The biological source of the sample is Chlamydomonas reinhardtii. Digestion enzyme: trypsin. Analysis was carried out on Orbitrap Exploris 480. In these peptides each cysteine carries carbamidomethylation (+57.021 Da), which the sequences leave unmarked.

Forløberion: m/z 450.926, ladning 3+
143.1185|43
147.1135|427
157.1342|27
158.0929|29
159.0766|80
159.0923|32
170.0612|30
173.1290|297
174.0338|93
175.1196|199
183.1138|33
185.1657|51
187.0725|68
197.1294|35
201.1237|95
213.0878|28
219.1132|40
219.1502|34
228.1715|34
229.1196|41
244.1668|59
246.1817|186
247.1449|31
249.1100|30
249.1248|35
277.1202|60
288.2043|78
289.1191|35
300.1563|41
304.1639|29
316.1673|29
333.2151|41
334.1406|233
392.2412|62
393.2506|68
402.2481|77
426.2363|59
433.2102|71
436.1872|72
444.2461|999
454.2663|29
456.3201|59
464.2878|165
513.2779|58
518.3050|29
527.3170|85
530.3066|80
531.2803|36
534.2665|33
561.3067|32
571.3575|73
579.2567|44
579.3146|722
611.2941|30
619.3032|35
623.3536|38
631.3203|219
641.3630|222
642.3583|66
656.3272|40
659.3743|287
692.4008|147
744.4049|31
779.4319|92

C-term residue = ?
K (lysine).

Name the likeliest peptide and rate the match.
ESVKKSIDAFVK - 99%

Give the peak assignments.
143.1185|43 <unassigned>
147.1135|427 <y1>
157.1342|27 <unassigned>
158.0929|29 <unassigned>
159.0766|80 <internal DA-CO>
159.0923|32 <unassigned>
170.0612|30 <unassigned>
173.1290|297 <internal SI-CO>
174.0338|93 <unassigned>
175.1196|199 <unassigned>
183.1138|33 <internal SI-H2O>
185.1657|51 <unassigned>
187.0725|68 <internal DA>
197.1294|35 <y3^2>
201.1237|95 <internal SI>
213.0878|28 <unassigned>
219.1132|40 <internal AF>
219.1502|34 <internal FV-CO>
228.1715|34 <y2-H2O>
229.1196|41 <internal ID>
244.1668|59 <unassigned>
246.1817|186 <y2>
247.1449|31 <internal FV>
249.1100|30 <unassigned>
249.1248|35 <unassigned>
277.1202|60 <unassigned>
288.2043|78 <unassigned>
289.1191|35 <unassigned>
300.1563|41 <internal IDA>
304.1639|29 <unassigned>
316.1673|29 <unassigned>
333.2151|41 <unassigned>
334.1406|233 <internal DAF>
392.2412|62 <unassigned>
393.2506|68 <y3>
402.2481|77 <unassigned>
426.2363|59 <b4-H2O>
433.2102|71 <internal DAFV>
436.1872|72 <unassigned>
444.2461|999 <b4>
454.2663|29 <y8^2>
456.3201|59 <unassigned>
464.2878|165 <y4>
513.2779|58 <unassigned>
518.3050|29 <unassigned>
527.3170|85 <unassigned>
530.3066|80 <unassigned>
531.2803|36 <unassigned>
534.2665|33 <unassigned>
561.3067|32 <y5-H2O>
571.3575|73 <unassigned>
579.2567|44 <unassigned>
579.3146|722 <y5>
611.2941|30 <unassigned>
619.3032|35 <unassigned>
623.3536|38 <unassigned>
631.3203|219 <unassigned>
641.3630|222 <b6-H2O>
642.3583|66 <unassigned>
656.3272|40 <unassigned>
659.3743|287 <b6>
692.4008|147 <y6>
744.4049|31 <unassigned>
779.4319|92 <y7>

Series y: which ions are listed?
y1, y2, y3, y4, y5, y6, y7 and y8.

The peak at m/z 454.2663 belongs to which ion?
That's y8^2 at m/z 454.2663, in other words the last 8 residues (KSIDAFVK), charge 2+.

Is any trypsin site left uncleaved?
2, namely after K4 and K5.